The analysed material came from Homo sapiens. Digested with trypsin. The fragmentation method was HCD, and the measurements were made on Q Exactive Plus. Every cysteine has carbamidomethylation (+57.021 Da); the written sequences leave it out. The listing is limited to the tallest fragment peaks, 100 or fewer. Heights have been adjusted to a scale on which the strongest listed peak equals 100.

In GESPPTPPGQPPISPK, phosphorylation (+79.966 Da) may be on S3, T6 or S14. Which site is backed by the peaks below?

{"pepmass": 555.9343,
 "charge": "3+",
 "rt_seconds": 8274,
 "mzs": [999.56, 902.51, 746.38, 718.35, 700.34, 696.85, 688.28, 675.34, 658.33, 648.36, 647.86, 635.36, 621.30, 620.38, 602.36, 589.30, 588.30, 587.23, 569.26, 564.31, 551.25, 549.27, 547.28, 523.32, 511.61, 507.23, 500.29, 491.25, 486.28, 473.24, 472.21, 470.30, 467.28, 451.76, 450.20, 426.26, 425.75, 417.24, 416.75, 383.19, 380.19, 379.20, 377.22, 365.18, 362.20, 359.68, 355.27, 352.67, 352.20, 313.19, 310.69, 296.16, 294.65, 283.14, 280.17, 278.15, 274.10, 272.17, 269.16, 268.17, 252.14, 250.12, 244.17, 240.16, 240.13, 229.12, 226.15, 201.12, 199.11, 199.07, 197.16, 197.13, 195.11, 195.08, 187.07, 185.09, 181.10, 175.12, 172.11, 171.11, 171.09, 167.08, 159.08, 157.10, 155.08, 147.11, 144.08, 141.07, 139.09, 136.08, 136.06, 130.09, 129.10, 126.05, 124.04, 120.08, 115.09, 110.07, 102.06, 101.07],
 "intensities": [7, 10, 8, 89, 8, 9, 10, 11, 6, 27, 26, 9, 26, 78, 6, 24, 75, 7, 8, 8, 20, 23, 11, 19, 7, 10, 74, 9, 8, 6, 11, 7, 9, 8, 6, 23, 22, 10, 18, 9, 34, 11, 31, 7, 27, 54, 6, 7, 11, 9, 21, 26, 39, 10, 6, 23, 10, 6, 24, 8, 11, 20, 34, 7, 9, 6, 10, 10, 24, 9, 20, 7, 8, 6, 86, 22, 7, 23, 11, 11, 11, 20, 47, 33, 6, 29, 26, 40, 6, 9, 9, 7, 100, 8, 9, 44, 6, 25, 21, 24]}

The ions y6²⁺ at 359.68, y5 at 621.30 and y6 at 718.35 fit S14 and not T6. Placement on S14 fits y6²⁺ at 359.68, y5 at 621.30 and y6 at 718.35; placement on S3 does not. The modification is on S14: GESPPTPPGQPPIS[+79.9663]PK.

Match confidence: secure, 99%
Ion assignments:
101.07 Q immonium
102.06 E immonium
129.10 y1-H2O
130.09 y1-NH3
147.11 y1
157.10 y3-H3PO4²⁺
159.08 a2
187.07 b2
226.15 y2-H2O
244.17 y2
252.14 int(PPG)
274.10 b3
278.15 int(PPT-H2O)
283.14 int(PGQ)
296.16 int(PPT)
310.69 y6-H3PO4²⁺
313.19 y3-H3PO4
359.68 y6²⁺
380.19 int(PPGQ)
383.19 int(SPPT)
450.20 b5-H2O
451.76 y9-H3PO4²⁺
500.29 y10-H3PO4²⁺
523.32 y5-H3PO4
547.28 int(PPTPPG)
549.27 y10²⁺
551.25 b6-H2O
569.26 b6
620.38 y6-H3PO4
621.30 y5
647.86 y13-H3PO4²⁺
648.36 y13-H3PO4²⁺ 13C
696.85 y13²⁺
700.34 y6-H2O
718.35 y6
902.51 y9-H3PO4
999.56 y10-H3PO4